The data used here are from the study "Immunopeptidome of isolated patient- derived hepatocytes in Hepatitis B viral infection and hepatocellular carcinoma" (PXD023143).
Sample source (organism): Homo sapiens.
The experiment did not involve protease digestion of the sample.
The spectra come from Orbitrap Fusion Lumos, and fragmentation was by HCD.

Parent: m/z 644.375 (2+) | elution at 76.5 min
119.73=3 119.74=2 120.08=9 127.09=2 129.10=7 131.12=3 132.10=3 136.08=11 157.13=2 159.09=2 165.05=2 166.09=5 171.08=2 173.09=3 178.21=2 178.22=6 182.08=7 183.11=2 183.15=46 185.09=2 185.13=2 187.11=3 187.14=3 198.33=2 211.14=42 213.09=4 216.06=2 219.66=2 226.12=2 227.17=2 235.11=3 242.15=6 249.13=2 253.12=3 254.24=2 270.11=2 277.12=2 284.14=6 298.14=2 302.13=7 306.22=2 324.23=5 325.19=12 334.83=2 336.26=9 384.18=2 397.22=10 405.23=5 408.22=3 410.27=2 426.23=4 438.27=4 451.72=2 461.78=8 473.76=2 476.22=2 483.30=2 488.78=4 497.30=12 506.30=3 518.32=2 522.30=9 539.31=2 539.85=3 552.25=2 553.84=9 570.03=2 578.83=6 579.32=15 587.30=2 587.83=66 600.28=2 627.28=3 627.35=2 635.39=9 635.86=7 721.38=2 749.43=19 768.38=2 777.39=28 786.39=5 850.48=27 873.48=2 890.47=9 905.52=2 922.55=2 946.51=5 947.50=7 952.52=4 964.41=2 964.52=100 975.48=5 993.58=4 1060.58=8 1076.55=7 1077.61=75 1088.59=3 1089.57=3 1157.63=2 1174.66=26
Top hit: LPLNTNIRLAY (prob. 99%)
Modified residues: none
Calculated monoisotopic mass: 1286.7347 Da
Share of listed intensity explained: 69%
Backbone bonds with an ion: 10 of 10
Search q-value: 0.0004
Observed mass: 1286.735 Da
Order taken from the database: none
Labelled peaks: y1 (182.08), y2 (253.12), y4 (522.30), y5 (635.39), y6 (749.43), y7 (850.48), y8 (964.52), y9 (1077.61), y10 (1174.66), y10^2 (587.83), b2 (211.14), b3 (324.23), b4 (438.27), b5 (539.31), b8 (922.55), b8^2 (461.78), b9^2 (518.32), b10^2 (553.84), y2-H2O (235.11), y8-H2O (946.51), y8-NH3 (947.50), y8-H2O^2 (473.76), y9-NH3 (1060.58), y10-NH3 (1157.63), y10-H2O^2 (578.83), y10-NH3^2 (579.32), b3-H2O (306.22), b8-NH3 (905.52), a2 (183.15), a4 (410.27), precursor-NH3^2 (635.86), int LA-CO (157.13), int LA (185.13), int PLN (325.19), int PLNT (426.23), immonium Y (136.08)